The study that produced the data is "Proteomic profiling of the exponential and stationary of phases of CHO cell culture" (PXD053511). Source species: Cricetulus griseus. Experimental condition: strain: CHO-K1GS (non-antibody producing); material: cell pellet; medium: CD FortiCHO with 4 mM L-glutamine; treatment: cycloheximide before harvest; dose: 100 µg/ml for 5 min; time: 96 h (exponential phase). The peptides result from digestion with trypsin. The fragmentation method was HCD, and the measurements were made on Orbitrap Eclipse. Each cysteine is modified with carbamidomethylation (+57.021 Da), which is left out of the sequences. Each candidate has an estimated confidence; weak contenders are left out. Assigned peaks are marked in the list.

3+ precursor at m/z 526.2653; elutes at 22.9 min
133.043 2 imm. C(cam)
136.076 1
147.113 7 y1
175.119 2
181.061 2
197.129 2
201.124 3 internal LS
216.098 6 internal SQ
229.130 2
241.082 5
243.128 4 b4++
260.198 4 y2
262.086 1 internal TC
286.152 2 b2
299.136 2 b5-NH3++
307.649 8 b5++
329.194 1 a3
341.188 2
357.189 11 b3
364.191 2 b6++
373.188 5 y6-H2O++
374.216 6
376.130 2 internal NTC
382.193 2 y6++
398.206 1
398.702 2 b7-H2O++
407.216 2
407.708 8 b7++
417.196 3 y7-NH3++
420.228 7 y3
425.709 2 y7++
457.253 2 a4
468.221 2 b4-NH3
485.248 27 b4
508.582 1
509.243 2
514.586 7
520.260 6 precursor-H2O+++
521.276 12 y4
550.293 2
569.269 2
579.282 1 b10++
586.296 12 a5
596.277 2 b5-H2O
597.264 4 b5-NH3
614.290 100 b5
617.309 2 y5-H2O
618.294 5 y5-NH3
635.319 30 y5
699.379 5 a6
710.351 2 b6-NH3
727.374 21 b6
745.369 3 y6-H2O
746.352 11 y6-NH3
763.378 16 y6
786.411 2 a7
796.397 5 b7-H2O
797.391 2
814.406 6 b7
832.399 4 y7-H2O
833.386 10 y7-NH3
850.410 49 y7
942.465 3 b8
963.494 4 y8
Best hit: REAQELSQNTCIK (0.99)
Monoisotopic mass: 1575.7675 Da
Cleavages seen: 11 of 12
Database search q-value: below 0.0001
Precursor neutral mass: 1575.774 Da
Residues the ladder does not order: R1-E2